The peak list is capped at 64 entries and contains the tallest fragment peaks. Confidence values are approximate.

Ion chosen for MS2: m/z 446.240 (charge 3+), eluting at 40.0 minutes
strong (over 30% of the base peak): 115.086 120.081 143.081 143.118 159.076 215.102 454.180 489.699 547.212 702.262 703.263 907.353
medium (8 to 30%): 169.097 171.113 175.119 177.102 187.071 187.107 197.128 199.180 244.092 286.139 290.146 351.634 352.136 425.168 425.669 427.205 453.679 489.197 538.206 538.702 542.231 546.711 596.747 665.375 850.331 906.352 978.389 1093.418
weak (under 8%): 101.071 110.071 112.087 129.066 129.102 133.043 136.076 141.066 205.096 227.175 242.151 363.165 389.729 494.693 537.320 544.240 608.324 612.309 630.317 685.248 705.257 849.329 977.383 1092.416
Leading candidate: no peptide assigned
Observed mass: 1335.698 Da
Several fragments fit a peptide of similar m/z: AAVDAGFC(+57.02)DHDR (3+, m/z 445.19): b2 143.081, y1 175.119, b3 242.151, y2 290.146, y3 427.205, y4 542.231, y5 702.262, y6 849.329, y7 906.352, y8 977.383, y9 1092.416

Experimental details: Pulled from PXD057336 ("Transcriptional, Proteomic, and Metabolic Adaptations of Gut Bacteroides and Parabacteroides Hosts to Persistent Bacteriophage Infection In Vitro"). Protein digestion was performed with trypsin. The instrument in this experiment was Orbitrap Exploris 480; ions were fragmented by HCD.